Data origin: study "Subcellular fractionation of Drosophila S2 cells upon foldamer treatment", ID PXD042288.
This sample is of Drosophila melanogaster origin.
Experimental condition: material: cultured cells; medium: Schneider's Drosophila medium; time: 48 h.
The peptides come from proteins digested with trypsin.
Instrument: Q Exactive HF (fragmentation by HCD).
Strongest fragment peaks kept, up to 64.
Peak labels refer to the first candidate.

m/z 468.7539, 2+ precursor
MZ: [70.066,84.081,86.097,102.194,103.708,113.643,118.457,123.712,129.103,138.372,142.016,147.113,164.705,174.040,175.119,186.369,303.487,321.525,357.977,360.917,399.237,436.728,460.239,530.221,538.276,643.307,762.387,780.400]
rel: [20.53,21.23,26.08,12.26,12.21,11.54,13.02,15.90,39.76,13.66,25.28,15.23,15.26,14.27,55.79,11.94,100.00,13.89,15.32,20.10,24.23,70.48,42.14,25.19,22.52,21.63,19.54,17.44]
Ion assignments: 70.066 is imm P, 86.097 is imm L/I, 175.119 is y(1), 399.237 is b(3), 460.239 is parent-NH3 2+, 538.276 is y(4), 762.387 is b(6), 780.400 is y(6)
Leading candidate: RLEPHER
Probability: 80%
Other possibilities: other [20%]
Precursor neutral mass: 935.493 Da